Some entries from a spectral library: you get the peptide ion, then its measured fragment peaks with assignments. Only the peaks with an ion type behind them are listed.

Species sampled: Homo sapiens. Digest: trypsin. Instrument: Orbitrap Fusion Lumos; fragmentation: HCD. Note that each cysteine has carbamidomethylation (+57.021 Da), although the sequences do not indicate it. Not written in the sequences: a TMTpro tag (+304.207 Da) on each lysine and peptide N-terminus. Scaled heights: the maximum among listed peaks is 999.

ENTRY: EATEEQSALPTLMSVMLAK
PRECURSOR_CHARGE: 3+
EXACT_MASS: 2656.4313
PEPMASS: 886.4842
(181.097, 224) [int PT-H2O]  (199.107, 119) [int PT]  (240.097, 49) [int EQ-H2O]  (258.108, 57) [int EQ]  (294.181, 254) [int LPT-H2O]  (305.214, 74) [whole tag]  (312.191, 177) [int LPT]  (415.236, 44) [int VMLA]
(434.257, 121) [b1]  (443.231, 75) [int PTLM]  (451.319, 698) [y1]  (505.294, 127) [b2]  (522.356, 748) [y2]  (530.263, 45) [int PTLMS]  (588.330, 48) [b3-H2O]  (606.341, 218) [b3]
(635.440, 393) [y3]  (735.383, 494) [b4]  (766.480, 483) [y4]  (864.425, 442) [b5]  (865.548, 94) [y5]  (952.580, 162) [y6]  (992.483, 216) [b6]  (1061.505, 156) [b7-H2O]
(1079.515, 241) [b7]  (1083.619, 110) [y7]  (1122.557, 74) [a8]  (1132.541, 252) [b8-H2O]  (1150.552, 730) [b8]  (1235.642, 80) [a9]  (1263.635, 999) [b9]  (1394.803, 124) [y10]
Confidence: 99%

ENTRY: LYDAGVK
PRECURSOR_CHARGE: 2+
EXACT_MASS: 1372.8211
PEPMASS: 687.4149
(136.075, 46) [immonium Y]  (305.214, 389) [whole tag]  (390.303, 351) [a1]  (407.154, 30) [int YDAG]  (418.298, 660) [b1]  (451.320, 798) [y1]  (550.388, 155) [y2]  (553.367, 66) [a2]
(581.362, 242) [b2]  (607.410, 424) [y3]  (678.446, 714) [y4]  (696.388, 999) [b3]  (739.432, 41) [a4]  (767.424, 292) [b4]  (793.472, 291) [y5]  (824.446, 475) [b5]
(895.520, 174) [a6]  (923.514, 427) [b6]  (956.536, 448) [y6]
Confidence: 99%